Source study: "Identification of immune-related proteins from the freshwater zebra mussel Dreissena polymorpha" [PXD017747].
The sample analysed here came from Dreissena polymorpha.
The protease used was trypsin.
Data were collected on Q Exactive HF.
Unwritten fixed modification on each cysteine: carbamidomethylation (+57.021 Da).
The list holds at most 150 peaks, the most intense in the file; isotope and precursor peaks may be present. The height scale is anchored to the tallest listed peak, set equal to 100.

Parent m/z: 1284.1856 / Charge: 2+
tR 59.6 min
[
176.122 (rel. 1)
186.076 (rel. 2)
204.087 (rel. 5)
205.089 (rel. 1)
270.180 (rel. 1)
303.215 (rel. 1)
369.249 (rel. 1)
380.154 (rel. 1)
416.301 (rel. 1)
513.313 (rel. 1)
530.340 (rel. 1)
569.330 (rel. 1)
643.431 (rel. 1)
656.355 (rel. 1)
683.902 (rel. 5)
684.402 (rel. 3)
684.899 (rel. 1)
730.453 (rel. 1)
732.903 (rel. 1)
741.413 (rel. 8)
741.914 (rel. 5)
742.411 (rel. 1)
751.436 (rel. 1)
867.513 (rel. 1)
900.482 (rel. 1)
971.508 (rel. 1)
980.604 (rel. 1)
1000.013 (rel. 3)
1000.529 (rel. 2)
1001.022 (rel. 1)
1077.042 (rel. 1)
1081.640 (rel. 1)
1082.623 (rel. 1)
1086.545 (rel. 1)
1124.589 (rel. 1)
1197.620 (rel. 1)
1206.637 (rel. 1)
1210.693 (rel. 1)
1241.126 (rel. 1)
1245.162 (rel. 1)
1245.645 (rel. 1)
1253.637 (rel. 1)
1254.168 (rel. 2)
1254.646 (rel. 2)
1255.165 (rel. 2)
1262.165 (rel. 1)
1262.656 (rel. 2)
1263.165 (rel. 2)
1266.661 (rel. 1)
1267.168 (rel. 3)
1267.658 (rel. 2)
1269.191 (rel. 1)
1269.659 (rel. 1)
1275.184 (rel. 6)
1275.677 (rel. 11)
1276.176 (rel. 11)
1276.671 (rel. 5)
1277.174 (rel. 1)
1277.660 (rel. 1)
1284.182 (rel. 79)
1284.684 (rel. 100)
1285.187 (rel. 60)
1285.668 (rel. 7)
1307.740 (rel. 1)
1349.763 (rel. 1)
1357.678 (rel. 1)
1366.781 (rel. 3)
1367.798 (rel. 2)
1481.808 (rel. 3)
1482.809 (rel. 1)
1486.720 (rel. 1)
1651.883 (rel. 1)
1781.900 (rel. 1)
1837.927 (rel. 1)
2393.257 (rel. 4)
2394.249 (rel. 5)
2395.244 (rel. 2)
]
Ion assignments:
mz,ion
270.180,b(3)
303.215,y(2)
369.249,b(4)
416.301,y(3)
513.313,y(4)-NH3
530.340,y(4)
569.330,b(6)
643.431,y(5)
656.355,b(7)
683.902,y(11)++
684.402,y(11)++ 13C
684.899,y(11)++ 13C2
730.453,y(6)
732.903,y(12)-NH3++
741.413,y(12)++
741.914,y(12)++ 13C
742.411,y(12)++ 13C2
751.436,b(8)-H2O
867.513,y(7)
900.482,b(9)
971.508,b(10)
980.604,y(8)
1000.013,y(17)++
1081.640,y(9)
1086.545,b(11)
1124.589,b(21)-NH3++
1197.620,y(21)-NH3++
1210.693,y(10)
1275.184,parent-H2O++
1275.677,parent-NH3++
1276.176,parent-NH3++ 13C
1276.671,parent-NH3++ 13C2
1277.174,parent-NH3++ 13C3
1284.182,parent++
1284.684,parent++ 13C
1285.187,parent++ 13C2
1349.763,y(11)-NH3
1357.678,b(13)
1366.781,y(11)
1481.808,y(12)
1482.809,y(12) 13C
1486.720,b(14)
1781.900,y(15)-NH3
1837.927,b(17)
2393.257,b(22)
2394.249,b(22) 13C
2395.244,b(22) 13C2
Leading candidate: GVIVAESIMADDRETLHSLNIKR 99%
Precursor error: +1.1 ppm
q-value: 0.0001
Protein: Vitellogenin domain-containing protein (DPMN_192633, A0A9D4BFA6)
Protein positions: 138-160
Protein's organism: Dreissena polymorpha
Precursor neutral mass: 2566.357 Da
Residues the ladder does not order: G1-I3, A5-E6, I8-M9